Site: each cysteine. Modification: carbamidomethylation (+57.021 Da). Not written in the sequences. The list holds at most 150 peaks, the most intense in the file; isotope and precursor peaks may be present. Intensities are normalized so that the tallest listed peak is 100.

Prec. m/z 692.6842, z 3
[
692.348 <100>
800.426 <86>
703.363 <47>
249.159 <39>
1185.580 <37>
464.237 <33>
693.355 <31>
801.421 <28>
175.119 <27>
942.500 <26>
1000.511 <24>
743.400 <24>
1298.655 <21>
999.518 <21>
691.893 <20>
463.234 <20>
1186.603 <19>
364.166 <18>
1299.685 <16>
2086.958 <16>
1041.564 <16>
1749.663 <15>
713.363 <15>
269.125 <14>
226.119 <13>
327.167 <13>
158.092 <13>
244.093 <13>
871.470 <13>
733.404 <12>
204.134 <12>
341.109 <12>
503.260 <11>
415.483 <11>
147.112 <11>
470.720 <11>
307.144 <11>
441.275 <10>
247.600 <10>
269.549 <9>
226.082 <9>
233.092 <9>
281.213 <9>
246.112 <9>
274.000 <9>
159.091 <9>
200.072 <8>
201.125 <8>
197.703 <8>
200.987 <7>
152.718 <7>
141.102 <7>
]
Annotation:
175.119  y1 +R
503.260  y4 +EQA
703.363  y6 +SL
800.426  y7 +P
871.470  y8 +A
942.500  y9 +A
999.518  y10 +G
1185.580  y12 +GE
1298.655  y13 +L
158.092  y1-NH3
463.234  y9-NH3 2+
249.159  a2
201.125  int. SL
226.082  int. GEG-H2O
244.093  int. GEG
327.167  int. AAPS
Putative peptide: IYSGNDKLGEGAAPSLEQAR (90%)
Formula: C88H142N26O32; Calculated mass: 2075.0283 Da; Error: +1.2 ppm; Intensity explained: 41%; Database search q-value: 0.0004; Organism: Madurella mycetomatis

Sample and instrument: The material is from Madurella mycetomatis. Recorded for this sample: strain: MM55; material: mycelia; treatment: iron limitation; time: 7 days; medium: iron-deplete yeast nitrogen base with glucose and glutamine, pH 6.5; extract: SDS lysate, FASP tryptic digest. Protease for the digest: trypsin. Spectra from Q Exactive, fragmentation method HCD.